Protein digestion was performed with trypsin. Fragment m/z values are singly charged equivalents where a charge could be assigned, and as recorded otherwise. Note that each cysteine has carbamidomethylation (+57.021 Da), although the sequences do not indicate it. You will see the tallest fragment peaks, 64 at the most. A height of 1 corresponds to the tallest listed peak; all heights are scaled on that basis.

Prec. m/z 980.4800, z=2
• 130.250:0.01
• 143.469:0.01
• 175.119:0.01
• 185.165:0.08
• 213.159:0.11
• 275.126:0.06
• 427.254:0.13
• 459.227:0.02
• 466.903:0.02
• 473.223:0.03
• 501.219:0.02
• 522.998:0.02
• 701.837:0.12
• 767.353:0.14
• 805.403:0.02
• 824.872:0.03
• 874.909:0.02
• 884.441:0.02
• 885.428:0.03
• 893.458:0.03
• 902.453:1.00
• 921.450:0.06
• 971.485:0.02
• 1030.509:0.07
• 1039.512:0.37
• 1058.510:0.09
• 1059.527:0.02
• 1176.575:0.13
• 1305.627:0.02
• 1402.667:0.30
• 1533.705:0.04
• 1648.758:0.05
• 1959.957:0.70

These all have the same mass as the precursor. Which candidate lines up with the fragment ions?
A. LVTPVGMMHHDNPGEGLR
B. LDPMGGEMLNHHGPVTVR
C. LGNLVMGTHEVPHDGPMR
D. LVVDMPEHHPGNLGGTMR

LVVDMPEHHPGNLGGTMR, option D.

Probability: 99%
Ion assignments: 902.453 y9 | 1959.957 prec | 1039.512 y10 | 1402.667 y13 | 767.353 y14^2+ | 427.254 b4 | 1176.575 y11 | 701.837 y13^2+ | 213.159 b2 | 1058.510 b9 | 185.165 a2 | 1030.509 a9 | 921.450 b8 | 275.126 HH internal | 1648.758 y15 | 1533.705 y14 | 893.458 a8 | 885.428 y9-NH3 | 824.872 y15^2+ | 971.485 prec-H2O^2+ | 884.441 y9-H2O | 1305.627 y12 | 805.403 y8 | 501.219 PEHH internal | 175.119 y1